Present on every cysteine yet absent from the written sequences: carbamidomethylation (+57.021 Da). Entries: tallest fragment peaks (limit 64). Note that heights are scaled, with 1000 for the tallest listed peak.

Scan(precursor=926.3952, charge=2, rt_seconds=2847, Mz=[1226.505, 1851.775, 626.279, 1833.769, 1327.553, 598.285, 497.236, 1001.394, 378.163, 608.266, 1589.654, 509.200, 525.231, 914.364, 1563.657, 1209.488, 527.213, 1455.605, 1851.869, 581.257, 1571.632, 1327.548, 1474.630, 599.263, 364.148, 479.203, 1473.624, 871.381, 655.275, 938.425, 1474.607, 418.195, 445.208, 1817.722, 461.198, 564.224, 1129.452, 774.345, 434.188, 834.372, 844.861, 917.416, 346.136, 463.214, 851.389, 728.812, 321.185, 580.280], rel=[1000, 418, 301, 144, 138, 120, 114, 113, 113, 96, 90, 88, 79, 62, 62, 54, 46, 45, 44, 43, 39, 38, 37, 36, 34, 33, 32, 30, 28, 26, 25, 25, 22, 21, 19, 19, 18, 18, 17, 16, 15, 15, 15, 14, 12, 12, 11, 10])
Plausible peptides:
- YVDFTPQSGEEYTCR, 0.99
Modifications: only the fixed ones; Formula: C80H114N20O29S; Calculated monoisotopic mass: 1850.7781 Da; Precursor mass error: -1.2 ppm; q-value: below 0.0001; Neutral mass: 1850.776 Da
Marked peaks:
m/z 346.136: int(DFT-H2O)
m/z 364.148: int(DFT)
m/z 378.163: b3
m/z 461.198: int(DFTP)
m/z 463.214: int(VDFT)
m/z 497.236: a4
m/z 525.231: b4
m/z 598.285: a5
m/z 599.263: y4
m/z 608.266: b5-H2O
m/z 626.279: b5
m/z 655.275: y11-H2O++
m/z 728.812: y12-H2O++
m/z 844.861: y14++
m/z 851.389: b7
m/z 914.364: y7
m/z 938.425: b8
m/z 1001.394: y8
m/z 1129.452: y9
m/z 1209.488: y10-NH3
m/z 1226.505: y10
m/z 1327.553: y11
m/z 1474.630: y12
m/z 1571.632: y13-H2O
m/z 1589.654: y13
m/z 1851.775: parent

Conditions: The study characterises the proteome of rainbow trout coelomic fluid and looks for proteins that explain why salmonid eggs stay viable after ovulation. Coelomic fluid from three salmonid species was compared with ovarian fluid from non-salmonid fishes. Rainbow trout coelomic fluid was also fractionated by gel filtration and anion exchange, and the fractions that preserved egg viability were analysed. Enzyme used for proteolysis: trypsin. MS used: timsTOF Pro.